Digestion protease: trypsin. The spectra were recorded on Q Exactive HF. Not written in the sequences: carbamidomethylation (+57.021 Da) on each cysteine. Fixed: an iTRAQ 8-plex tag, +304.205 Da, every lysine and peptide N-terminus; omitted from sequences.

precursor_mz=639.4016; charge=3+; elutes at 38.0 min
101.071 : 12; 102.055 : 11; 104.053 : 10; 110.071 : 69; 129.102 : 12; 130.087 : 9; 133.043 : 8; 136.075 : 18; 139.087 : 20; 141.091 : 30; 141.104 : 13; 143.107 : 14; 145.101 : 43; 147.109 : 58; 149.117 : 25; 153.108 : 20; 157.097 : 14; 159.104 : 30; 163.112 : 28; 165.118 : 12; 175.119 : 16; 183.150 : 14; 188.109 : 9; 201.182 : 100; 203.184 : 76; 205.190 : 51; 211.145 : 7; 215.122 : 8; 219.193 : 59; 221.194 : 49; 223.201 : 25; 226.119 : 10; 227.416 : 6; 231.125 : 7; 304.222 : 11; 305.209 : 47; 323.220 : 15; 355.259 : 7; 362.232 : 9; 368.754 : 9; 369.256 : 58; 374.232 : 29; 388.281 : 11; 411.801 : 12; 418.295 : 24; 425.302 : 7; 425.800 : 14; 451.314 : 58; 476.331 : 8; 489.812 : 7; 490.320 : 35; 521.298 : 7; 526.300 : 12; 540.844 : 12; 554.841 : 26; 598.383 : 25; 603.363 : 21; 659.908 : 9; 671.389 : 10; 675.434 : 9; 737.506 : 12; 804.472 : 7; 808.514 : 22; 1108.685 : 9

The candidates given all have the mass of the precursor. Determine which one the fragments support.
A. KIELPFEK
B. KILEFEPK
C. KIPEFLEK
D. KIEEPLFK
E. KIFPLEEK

Answer: D

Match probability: 99%
Peak assignments:
imm E: 102.055
intact tag: 305.209
b1++: 369.256
b2++: 425.800
y1+: 451.314
b3++: 490.320
b4++: 554.841
y2+: 598.383
b5++: 603.363
b6++: 659.908
b1+: 737.506
y4+: 808.514
b4+: 1108.685